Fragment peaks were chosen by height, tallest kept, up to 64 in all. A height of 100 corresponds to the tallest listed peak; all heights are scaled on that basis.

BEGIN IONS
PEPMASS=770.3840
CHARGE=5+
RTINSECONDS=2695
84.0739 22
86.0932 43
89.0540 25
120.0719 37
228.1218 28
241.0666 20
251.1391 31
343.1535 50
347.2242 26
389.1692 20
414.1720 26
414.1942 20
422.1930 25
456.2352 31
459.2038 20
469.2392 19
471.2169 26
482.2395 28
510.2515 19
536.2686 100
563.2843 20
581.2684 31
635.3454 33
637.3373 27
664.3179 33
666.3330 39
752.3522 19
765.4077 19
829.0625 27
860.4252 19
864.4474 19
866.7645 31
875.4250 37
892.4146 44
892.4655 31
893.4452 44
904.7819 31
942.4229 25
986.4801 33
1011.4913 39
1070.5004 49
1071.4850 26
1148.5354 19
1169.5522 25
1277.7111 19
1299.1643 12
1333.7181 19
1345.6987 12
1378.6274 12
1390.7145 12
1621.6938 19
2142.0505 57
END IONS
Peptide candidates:
1) IHDLGVQEFVIINDLALGHDASIIH[Carbamidomethyl]SFSADSESLK (prob. 0.15)
2) IHDLGVQEFVIINDLALGH[Carbamidomethyl]DASIIHSFSADSESLK (prob. 0.15)
What each peak is, assuming the first: [(536.27, "b5"), (2142.05, "y20"), (343.15, "internal IND"), (1070.50, "y10"), (86.09, "a1"), (875.43, "b8-NH3"), (635.35, "b6"), (251.14, "b2"), (456.24, "internal IIND"), (892.47, "b8"), (1071.49, "y20++"), (347.22, "y3"), (942.42, "y17-NH3++"), (422.19, "y11+++"), (414.19, "internal GVQE"), (563.28, "y5"), (752.35, "y21+++"), (864.45, "a8"), (1299.16, "y24++")]

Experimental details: The enzyme used for digestion was trypsin.